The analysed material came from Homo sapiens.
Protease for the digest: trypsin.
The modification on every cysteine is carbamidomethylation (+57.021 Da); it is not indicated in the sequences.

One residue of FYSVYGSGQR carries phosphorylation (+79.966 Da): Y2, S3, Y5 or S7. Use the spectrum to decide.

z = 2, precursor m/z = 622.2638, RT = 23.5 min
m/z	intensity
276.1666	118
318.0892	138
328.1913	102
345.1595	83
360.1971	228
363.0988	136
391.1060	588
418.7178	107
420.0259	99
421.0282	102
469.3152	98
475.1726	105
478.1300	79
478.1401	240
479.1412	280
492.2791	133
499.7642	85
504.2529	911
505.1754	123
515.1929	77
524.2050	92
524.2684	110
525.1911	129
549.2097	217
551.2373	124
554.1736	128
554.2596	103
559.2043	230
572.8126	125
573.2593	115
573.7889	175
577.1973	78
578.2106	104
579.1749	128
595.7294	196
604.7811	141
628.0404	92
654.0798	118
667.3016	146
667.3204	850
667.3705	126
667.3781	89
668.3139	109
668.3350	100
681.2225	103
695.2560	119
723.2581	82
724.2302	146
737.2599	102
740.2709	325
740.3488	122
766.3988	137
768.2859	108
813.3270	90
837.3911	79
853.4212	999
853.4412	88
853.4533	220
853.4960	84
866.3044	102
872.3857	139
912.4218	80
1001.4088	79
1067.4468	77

The modification must be on Y2, not on S3, to fit b2 at 391.1060 and y8 at 853.4212. The evidence from b2 at 391.1060, y6 at 667.3204 and y8 at 853.4212 fits Y2 and not Y5. Localization to Y2 is in line with y5 at 504.2529, y6 at 667.3204 and y8 at 853.4212; localization to S7 is not. Answer: Y2 (FY(ph)SVYGSGQR).

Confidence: very strong
Fragment ions: 360.1971 y3; 391.1060 b2; 478.1401 b3; 504.2529 y5; 549.2097 a4; 559.2043 b4-H2O; 577.1973 b4; 667.3204 y6; 740.2709 b5; 766.3988 y7; 853.4212 y8; 866.3044 b7-H2O